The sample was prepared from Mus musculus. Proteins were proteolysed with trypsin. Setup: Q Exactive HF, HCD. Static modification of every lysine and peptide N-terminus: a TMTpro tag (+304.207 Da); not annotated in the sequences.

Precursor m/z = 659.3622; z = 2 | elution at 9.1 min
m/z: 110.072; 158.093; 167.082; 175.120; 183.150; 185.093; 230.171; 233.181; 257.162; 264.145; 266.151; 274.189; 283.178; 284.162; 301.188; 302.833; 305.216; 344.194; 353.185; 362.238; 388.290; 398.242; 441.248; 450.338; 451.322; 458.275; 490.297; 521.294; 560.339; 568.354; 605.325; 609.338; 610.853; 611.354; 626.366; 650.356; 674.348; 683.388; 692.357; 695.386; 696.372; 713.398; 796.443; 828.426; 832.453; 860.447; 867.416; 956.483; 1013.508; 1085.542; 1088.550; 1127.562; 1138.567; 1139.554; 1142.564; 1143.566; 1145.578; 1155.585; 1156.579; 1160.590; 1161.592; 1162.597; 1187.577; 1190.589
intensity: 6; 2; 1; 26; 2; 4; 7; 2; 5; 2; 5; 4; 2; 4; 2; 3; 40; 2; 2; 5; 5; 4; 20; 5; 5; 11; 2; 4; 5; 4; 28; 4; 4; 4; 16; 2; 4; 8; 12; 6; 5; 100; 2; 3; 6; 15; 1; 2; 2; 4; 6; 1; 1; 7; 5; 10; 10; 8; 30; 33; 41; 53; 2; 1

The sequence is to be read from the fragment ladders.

The precursor ion (m/z 659.3622, charge 2+) has a neutral mass of 1316.710 Da.

y ladder, starting at 19.018 for water plus a proton, read from the C-terminus:
y1 175.120: +156.102 = R
y2 274.189: +99.069 = V
y4 458.275: +184.086 = maybe P + S; order not shown
y6 626.366: +168.091 = maybe A + P; order not shown
y7 713.398: +87.032 = S
y8 828.426: +115.028 = D
y9 956.483: +128.057 = Q
Delta (MH+ - last y): 361.23 = G with the terminal +304.21

b series, read from the N-terminus, beginning at a proton (1.007):
b1 362.238: +361.231 = G with the terminal +304.21
b2 490.297: +128.059 = Q
b3 605.325: +115.028 = D
b4 692.357: +87.032 = S
b6 860.447: +168.090 = maybe A + P; order not shown

Partial sequence: GQDS[168.090 Da][184.086 Da]VR.

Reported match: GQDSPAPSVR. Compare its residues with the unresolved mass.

168.090: PA, 168.090 by calculation
184.086: PS, 184.085 by calculation
The whole peptide comes to 1316.701 Da, against 1316.710 measured.

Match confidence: firm, 99%
Labelled peaks:
175.120	y1
274.189	y2
458.275	y4
626.366	y6
713.398	y7
828.426	y8
956.483	y9
362.238	b1
490.297	b2
605.325	b3
692.357	b4
860.447	b6
158.093	y1-NH3
257.162	y2-NH3
344.194	y3-NH3
441.248	y4-NH3
609.338	y6-NH3
695.386	y7-H2O
696.372	y7-NH3
674.348	b4-H2O
832.453	a6
650.356	precursor-H2O++
167.082	internal-SP-H2O
185.093	internal-SP
266.151	internal-PAP
284.162	internal-PSV
353.185	internal-SPAP
305.216	cleaved tag